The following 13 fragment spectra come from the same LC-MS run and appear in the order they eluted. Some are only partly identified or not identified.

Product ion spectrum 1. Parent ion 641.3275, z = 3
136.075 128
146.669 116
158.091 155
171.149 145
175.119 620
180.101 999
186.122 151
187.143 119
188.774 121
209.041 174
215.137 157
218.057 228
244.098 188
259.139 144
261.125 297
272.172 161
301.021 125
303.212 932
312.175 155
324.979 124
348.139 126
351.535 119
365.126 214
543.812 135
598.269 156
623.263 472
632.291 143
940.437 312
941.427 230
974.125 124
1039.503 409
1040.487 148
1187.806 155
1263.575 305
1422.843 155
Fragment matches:
136.075 imm Y
158.091 y(1)-NH3
175.119 y(1)
261.125 b(2)
303.212 y(2)
632.291 y(10)(2+)
940.437 y(7)
1039.503 y(8)
1263.575 y(10)
Sequence: IM[+15.9949]TIAISHVEYETDKR
Estimated confidence: 90%
Chemical formula: C83H136N22O28S; Theoretical neutral mass: 1920.9615 Da; Mass error: -0.4 ppm; Explained intensity: 39%; Bonds covered: 6 of 15; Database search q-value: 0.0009

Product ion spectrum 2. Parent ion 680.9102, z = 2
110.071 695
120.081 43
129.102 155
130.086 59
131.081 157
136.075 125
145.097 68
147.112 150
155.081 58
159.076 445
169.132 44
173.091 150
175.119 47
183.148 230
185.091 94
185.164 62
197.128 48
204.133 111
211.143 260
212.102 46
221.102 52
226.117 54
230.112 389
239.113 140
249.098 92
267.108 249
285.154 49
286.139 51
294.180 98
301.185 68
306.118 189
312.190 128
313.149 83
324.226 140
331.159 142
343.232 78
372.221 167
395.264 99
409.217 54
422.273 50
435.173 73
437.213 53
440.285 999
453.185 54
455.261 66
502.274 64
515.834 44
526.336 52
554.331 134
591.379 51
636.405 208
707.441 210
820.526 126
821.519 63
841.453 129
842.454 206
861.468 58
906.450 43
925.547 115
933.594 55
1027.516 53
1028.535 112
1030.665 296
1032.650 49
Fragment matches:
129.102 y(1)-H2O
130.086 y(1)-NH3
131.081 a(2)
147.112 y(1)
159.076 b(2)
212.102 b(3)-H2O
230.112 b(3)
294.180 internal PVP
312.190 internal TPL
313.149 b(4)-H2O
324.226 internal PLL
331.159 b(4)
343.232 y(3)
395.264 internal PLLA
422.273 y(4)-H2O
440.285 y(4)
515.834 y(10)(2+)
636.405 y(6)
707.441 y(7)
820.526 y(8)
1030.665 y(10)
Sequence: SAATPLLAPVPPVK
Estimated confidence: 99%
Chemical formula: C64H109N15O17; Theoretical neutral mass: 1359.8126 Da; Mass error: -4.9 ppm; Explained intensity: 47%; Bonds covered: 9 of 13; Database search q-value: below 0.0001

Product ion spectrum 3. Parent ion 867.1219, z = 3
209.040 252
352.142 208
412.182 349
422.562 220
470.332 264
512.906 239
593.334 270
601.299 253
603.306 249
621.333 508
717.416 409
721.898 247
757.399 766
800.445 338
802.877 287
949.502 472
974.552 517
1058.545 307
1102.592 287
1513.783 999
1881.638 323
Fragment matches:
412.182 internal PGEQ
593.334 a(6)
621.333 b(6)
717.416 y(7)
757.399 y(16)(2+)
949.502 b(10)
974.552 y(10)
1058.545 y(22)(2+)
1102.592 y(12)
1513.783 y(16)
Sequence: GLAELHVSAAHPGEQGASAVSLSGVVR
Estimated confidence: 60%
Lower-ranked matches: none of these, 40%

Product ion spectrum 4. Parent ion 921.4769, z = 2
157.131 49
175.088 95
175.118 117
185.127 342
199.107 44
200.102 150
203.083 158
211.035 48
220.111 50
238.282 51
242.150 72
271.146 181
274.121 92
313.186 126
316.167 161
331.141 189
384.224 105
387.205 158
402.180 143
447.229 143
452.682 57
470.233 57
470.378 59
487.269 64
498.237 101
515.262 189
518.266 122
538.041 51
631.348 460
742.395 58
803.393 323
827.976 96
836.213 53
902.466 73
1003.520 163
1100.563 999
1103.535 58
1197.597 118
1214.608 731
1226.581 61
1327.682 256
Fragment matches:
157.131 a(2)
175.088 internal AM-CO
175.118 y(1)
185.127 b(2)
199.107 internal PT
200.102 internal AQ
203.083 internal AM
242.150 internal QI
274.121 internal AMA
313.186 internal AQI
316.167 b(3)
331.141 internal MAQ
387.205 b(4)
402.180 internal AMAQ
447.229 y(4)
487.269 a(5)
498.237 b(5)-NH3
515.262 b(5)
518.266 y(5)
631.348 y(6)
742.395 b(7)
803.393 y(8)
902.466 y(9)
1003.520 y(10)
1100.563 y(11)
1214.608 y(12)
1327.682 y(13)
Sequence: IAMAQINPTVGDIAGNTR
Estimated confidence: 99%
Chemical formula: C77H132N24O26S; Theoretical neutral mass: 1840.9465 Da; Mass error: -4.0 ppm; Explained intensity: 84%; Bonds covered: 13 of 17; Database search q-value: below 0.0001

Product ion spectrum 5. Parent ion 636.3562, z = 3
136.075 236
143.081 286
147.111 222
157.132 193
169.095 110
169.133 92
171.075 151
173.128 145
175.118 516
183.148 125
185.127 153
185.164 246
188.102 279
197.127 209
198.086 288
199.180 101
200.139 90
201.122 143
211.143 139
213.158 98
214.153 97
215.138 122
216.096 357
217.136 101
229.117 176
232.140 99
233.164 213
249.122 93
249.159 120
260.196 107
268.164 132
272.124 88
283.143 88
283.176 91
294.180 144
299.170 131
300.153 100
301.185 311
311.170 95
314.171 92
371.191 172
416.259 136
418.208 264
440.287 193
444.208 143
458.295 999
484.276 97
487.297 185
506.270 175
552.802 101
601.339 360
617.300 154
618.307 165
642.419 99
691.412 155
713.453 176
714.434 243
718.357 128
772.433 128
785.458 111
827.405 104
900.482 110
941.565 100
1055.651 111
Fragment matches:
175.118 y(1)
214.153 a(2)
232.140 y(2)
416.259 y(4)
487.297 y(5)
552.802 b(11)-H2O(2+)
601.339 y(6)
691.412 b(7)-NH3
785.458 y(8)
900.482 y(9)
Sequence: QLAKPAVLDADALNALAGR
Estimated confidence: 90%
Chemical formula: C83H143N25O26; Theoretical neutral mass: 1906.0636 Da; Mass error: -8.8 ppm; Explained intensity: 17%; Bonds covered: 7 of 18; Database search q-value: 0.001
Another precursor seems to contribute: NTLDLAAIPTLK/2 at m/z 635.37, with y(1) 147.111, b(2) 216.096, y(2) 260.196, b(4) 444.208, y(4) 458.295, y(6) 642.419, y(7) 713.453, y(9) 941.565

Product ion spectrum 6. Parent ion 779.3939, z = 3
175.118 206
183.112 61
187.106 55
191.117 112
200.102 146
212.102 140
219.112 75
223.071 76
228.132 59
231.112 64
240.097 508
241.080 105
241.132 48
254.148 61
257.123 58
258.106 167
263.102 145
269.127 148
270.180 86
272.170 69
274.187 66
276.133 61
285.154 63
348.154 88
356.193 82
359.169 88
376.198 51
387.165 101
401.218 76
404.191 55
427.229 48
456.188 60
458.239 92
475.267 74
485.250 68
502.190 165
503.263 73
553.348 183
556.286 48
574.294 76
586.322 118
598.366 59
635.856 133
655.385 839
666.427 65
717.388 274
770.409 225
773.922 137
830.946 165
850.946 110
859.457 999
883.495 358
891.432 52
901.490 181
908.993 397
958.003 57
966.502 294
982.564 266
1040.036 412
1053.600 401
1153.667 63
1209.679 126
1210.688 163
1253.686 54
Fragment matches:
175.118 y(1)
228.132 internal NL
240.097 b(2)-H2O
241.080 b(2)-NH3
258.106 b(2)
263.102 internal FD
276.133 internal QF
285.154 internal GNL
387.165 b(3)-H2O
502.190 b(4)-H2O
586.322 y(11)(2+)
635.856 y(12)(2+)
717.388 y(13)(2+)
773.922 y(14)(2+)
830.946 y(15)(2+)
850.946 y(16)-NH3(2+)
859.457 y(16)(2+)
901.490 y(9)
908.993 y(17)(2+)
958.003 y(18)-NH3(2+)
966.502 y(18)(2+)
1040.036 y(19)(2+)
1253.686 y(12)-NH3
Sequence: EQFDVGNLYVNRPITGAMVGR
Estimated confidence: 99%
Chemical formula: C102H162N30O31S; Theoretical neutral mass: 2335.1743 Da; Mass error: -6.2 ppm; Explained intensity: 49%; Bonds covered: 11 of 20; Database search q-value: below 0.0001
Another precursor seems to contribute: GAAFGVAVLDGPAGVVR/2 at m/z 778.43, with b(3) 200.102, y(2) 274.187, b(5) 404.191, b(7) 574.294, y(6) 598.366, y(7) 655.385, y(8) 770.409, y(9) 883.495, y(10) 982.564, y(11) 1053.600

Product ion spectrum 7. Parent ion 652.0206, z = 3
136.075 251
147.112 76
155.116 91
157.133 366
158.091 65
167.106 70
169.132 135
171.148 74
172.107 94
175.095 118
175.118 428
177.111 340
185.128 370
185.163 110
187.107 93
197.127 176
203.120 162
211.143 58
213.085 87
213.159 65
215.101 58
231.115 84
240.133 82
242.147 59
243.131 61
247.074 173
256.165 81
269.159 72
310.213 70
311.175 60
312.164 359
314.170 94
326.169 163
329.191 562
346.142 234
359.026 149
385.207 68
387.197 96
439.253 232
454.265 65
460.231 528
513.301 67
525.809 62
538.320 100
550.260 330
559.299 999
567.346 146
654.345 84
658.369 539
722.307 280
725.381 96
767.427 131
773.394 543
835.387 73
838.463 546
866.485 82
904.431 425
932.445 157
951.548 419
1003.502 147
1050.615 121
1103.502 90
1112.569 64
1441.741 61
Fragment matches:
157.133 a(2)
158.091 y(1)-NH3
175.118 y(1)
185.128 b(2)
185.163 internal IV-CO
187.107 internal DV-CO
203.120 internal VM-CO
213.085 internal PD
213.159 internal IV
215.101 internal DV
231.115 internal VM
247.074 internal MD
256.165 b(3)
312.164 y(3)-NH3
314.170 internal DVV
326.169 internal PDL
329.191 y(3)
346.142 internal VMD
385.207 b(4)
387.197 y(7)(2+)
439.253 internal PDLI
454.265 internal KPDL
460.231 y(4)
513.301 b(5)
525.809 b(10)(2+)
538.320 internal PDLIV
559.299 y(5)
658.369 y(6)
725.381 b(7)
773.394 y(7)
838.463 b(8)
904.431 y(8)
951.548 b(9)
1003.502 y(9)
1050.615 b(10)
1441.741 y(13)
Sequence: IAAEKPDLIVMDVVMPGR
Estimated confidence: 99%
Chemical formula: C86H148N22O25S2; Theoretical neutral mass: 1953.0427 Da; Mass error: -1.4 ppm; Explained intensity: 71%; Bonds covered: 14 of 17; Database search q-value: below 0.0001

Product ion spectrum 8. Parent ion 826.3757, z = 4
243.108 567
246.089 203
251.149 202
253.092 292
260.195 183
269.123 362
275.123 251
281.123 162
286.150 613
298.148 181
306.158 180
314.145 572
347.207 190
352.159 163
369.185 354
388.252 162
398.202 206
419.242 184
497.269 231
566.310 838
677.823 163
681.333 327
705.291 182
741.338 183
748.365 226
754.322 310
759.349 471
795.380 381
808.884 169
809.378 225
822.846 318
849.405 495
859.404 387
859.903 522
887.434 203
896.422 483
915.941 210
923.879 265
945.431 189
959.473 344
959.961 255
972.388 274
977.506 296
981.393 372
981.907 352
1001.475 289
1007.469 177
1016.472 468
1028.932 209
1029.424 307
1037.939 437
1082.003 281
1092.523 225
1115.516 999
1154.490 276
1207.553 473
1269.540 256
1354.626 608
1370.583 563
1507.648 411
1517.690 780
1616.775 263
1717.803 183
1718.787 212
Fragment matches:
306.158 y(2)
419.242 y(3)
566.310 y(4)
681.333 y(5)
754.322 y(12)(2+)
795.380 y(6)
822.846 y(13)(2+)
887.434 b(8)
896.422 y(7)
923.879 y(15)(2+)
972.388 y(16)-H2O(2+)
981.393 y(16)(2+)
1001.475 b(10)
1007.469 y(8)-H2O
1028.932 y(17)-H2O(2+)
1029.424 y(17)-NH3(2+)
1037.939 y(17)(2+)
1115.516 b(11)
1154.490 y(9)
1269.540 y(10)
1370.583 y(11)
1507.648 y(12)
Sequence: VAGFIHDFGGNILDSDHHTDEETNDFLMR
Estimated confidence: 99%
Chemical formula: C143H208N40O49S; Theoretical neutral mass: 3301.4735 Da; Mass error: +0.1 ppm; Explained intensity: 38%; Bonds covered: 17 of 28; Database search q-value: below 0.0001
Another precursor seems to contribute: AGGGAMNSLTVYFDDKTNMDQLK/3 at m/z 826.05, with b(4) 243.108, y(2) 260.195, b(5) 314.145, y(3) 388.252, y(6) 748.365, y(7) 849.405, y(8) 977.506, y(9) 1092.523, y(10) 1207.553, y(11) 1354.626, y(12) 1517.690, y(14) 1717.803

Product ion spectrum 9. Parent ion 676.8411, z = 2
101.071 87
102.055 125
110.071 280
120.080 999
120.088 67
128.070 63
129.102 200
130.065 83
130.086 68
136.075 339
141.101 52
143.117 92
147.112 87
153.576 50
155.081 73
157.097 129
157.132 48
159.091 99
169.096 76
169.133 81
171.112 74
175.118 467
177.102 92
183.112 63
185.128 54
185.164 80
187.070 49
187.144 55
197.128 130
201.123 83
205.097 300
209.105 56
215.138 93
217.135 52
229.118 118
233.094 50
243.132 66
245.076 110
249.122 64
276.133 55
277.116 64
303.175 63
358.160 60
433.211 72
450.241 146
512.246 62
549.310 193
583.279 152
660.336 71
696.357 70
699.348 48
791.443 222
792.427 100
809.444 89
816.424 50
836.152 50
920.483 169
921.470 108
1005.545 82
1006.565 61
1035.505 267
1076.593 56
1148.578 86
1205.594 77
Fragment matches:
101.071 imm Q
102.055 imm E
120.080 imm F
143.117 internal GL-CO
171.112 internal GL
175.118 y(1)
177.102 a(2)
201.123 internal LD-CO
205.097 b(2)
215.138 internal EI-CO
229.118 internal LD
243.132 internal EI
245.076 internal DE
276.133 internal FQ
303.175 y(2)
358.160 internal LDE
433.211 b(4)
450.241 y(3)
549.310 y(4)
660.336 y(5)-H2O
791.443 y(6)
920.483 y(7)
1035.505 y(8)
1148.578 y(9)
1205.594 y(10)
Sequence: FGLDEIEVFQR
Estimated confidence: 99%
Chemical formula: C62H93N15O19; Theoretical neutral mass: 1351.6772 Da; Mass error: -7.1 ppm; Explained intensity: 55%; Bonds covered: 9 of 10; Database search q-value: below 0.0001

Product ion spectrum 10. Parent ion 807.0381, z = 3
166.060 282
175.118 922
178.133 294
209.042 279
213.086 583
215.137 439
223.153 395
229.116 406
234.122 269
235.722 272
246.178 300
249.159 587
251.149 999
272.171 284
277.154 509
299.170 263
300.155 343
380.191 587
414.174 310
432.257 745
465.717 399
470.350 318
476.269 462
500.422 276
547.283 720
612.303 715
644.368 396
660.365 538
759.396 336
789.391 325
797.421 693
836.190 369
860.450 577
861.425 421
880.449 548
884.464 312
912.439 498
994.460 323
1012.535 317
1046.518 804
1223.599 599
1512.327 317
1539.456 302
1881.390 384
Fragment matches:
175.118 y(1)
272.171 y(2)
644.368 y(6)
759.396 y(7)
860.450 y(8)
880.449 y(15)-H2O(2+)
1046.518 y(9)
Sequence: M[+15.9949]TDYDKLTM[+15.9949]EIWTDATISPR
Estimated confidence: 90%
Chemical formula: C104H163N25O37S2; Theoretical neutral mass: 2418.1083 Da; Mass error: -6.5 ppm; Explained intensity: 19%; Bonds covered: 6 of 19; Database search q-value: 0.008

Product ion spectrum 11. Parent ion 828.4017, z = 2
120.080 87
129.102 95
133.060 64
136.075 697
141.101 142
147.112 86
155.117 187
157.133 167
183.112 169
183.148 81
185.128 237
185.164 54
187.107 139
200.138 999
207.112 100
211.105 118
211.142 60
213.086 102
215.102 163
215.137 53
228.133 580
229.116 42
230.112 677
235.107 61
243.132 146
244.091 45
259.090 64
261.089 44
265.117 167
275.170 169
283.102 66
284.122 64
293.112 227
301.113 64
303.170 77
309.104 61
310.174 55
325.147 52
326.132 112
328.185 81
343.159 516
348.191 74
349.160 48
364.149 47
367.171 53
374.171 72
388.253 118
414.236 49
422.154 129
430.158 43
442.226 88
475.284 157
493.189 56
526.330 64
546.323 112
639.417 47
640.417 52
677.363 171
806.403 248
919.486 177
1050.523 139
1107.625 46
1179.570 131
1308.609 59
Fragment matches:
129.102 y(1)-H2O
136.075 imm Y
147.112 y(1)
157.133 a(2)
185.128 b(2)
200.138 y(2)-H2O
275.170 y(3)
348.191 b(3)
364.149 internal AYE
374.171 internal EML
388.253 y(4)
422.154 internal YEE
475.284 y(5)
493.189 internal AYEE
546.323 y(6)
677.363 y(7)
806.403 y(8)
919.486 y(9)
1050.523 y(10)
1179.570 y(11)
1308.609 y(12)
Sequence: IAYEEMLEMASLGAK
Estimated confidence: 99%
Chemical formula: C72H118N16O24S2; Theoretical neutral mass: 1654.7946 Da; Mass error: -3.5 ppm; Explained intensity: 44%; Bonds covered: 12 of 14; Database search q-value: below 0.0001

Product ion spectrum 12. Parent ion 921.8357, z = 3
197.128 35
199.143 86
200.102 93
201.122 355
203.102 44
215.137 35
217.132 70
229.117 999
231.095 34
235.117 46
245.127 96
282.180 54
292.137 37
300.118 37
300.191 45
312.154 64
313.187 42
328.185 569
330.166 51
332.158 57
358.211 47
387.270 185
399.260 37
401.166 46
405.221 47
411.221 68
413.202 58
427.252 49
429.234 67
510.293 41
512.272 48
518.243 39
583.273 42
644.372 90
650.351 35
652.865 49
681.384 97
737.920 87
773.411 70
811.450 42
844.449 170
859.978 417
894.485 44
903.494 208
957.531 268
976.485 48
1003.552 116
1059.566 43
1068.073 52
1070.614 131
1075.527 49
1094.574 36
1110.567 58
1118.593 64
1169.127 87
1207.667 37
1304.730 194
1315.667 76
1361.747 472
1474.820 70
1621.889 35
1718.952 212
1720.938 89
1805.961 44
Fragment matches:
199.143 internal VV
201.122 a(2)
203.102 internal TT
217.132 internal PF-CO
229.117 b(2)
231.095 internal TE
235.117 internal PH
245.127 internal PF
292.137 internal GPH
300.191 a(3)
312.154 internal ESL-H2O
328.185 b(3)
330.166 internal ESL
332.158 internal SPF
358.211 internal PFI
387.270 y(3)
399.260 a(4)
405.221 internal IGPH
427.252 b(4)
429.234 internal EVVT
510.293 b(5)-H2O
644.372 y(6)
652.865 y(12)(2+)
737.920 y(14)(2+)
773.411 y(7)
811.450 y(15)(2+)
844.449 y(8)
859.978 y(16)(2+)
894.485 y(17)-H2O(2+)
903.494 y(17)(2+)
957.531 y(9)
1003.552 y(19)(2+)
1059.566 y(20)-NH3(2+)
1068.073 y(20)(2+)
1070.614 y(10)
1118.593 y(21)(2+)
1169.127 y(22)(2+)
1207.667 y(11)
1304.730 y(12)
1361.747 y(13)
1474.820 y(14)
1621.889 y(15)
1718.952 y(16)
Sequence: VEVVTTESLSPFIGPHILAEAADVLR
Estimated confidence: 99%
Chemical formula: C125H203N31O39; Theoretical neutral mass: 2762.4854 Da; Mass error: -0.1 ppm; Explained intensity: 84%; Bonds covered: 19 of 25; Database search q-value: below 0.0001

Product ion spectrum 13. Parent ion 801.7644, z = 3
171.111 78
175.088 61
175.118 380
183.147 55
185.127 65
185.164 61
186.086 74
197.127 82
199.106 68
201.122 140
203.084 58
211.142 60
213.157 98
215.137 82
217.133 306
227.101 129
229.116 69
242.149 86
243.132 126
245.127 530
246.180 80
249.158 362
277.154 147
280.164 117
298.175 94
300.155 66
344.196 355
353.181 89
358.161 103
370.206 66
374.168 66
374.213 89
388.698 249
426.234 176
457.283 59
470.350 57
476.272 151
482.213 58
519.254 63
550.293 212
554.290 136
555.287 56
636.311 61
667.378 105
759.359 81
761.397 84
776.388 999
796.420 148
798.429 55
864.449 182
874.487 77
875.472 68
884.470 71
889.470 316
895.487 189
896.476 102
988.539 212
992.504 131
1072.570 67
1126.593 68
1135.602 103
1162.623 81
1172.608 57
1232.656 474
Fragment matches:
175.118 y(1)
183.147 internal LP-CO
185.164 internal VL-CO
197.127 internal VP
199.106 internal PE-CO
201.122 internal SI
211.142 internal LP
213.157 internal VL
215.137 internal LE-CO
217.133 internal PF-CO
227.101 internal PE
242.149 internal IQ
243.132 internal LE
245.127 internal PF
249.158 a(2)
277.154 b(2)
280.164 internal LPS-H2O
298.175 internal LPS
344.196 internal VPF
370.206 internal IQQ
374.168 internal PEF
388.698 y(6)(2+)
426.234 internal PSIQ
550.293 y(4)
554.290 internal PSIQQ
667.378 internal PSIQQL
759.359 y(6)-NH3
776.388 y(6)
889.470 y(7)
988.539 y(8)
1072.570 b(9)
1135.602 y(9)
1232.656 y(10)
Sequence: YLPSIQQLEVPFVLPEFIDR
Estimated confidence: 99%
Chemical formula: C115H175N25O31; Theoretical neutral mass: 2402.2886 Da; Mass error: -7.2 ppm; Explained intensity: 71%; Bonds covered: 9 of 19; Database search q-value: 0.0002
Another precursor seems to contribute: LDEVKDALLEIGIQGMTVTEVK/3 at m/z 801.10, with b(2) 229.116, y(2) 246.180, b(3) 358.161, y(4) 476.272, y(8) 864.449, b(8) 884.470, y(9) 992.504, b(10) 1126.593

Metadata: The sample was sourced from Nitrospira moscoviensis. Recorded for this sample: run type: fraction series; strain: M-1; genome: NZ_CP011801.1; material: cells; medium: NOB mineral salts medium with nitrite; setting: membrane bioreactor, steady state; extract: soluble protein fraction, high pH reversed-phase fractionated; fraction: high pH fraction 6. Proteins were proteolysed with trypsin. Analysis was carried out on Q Exactive.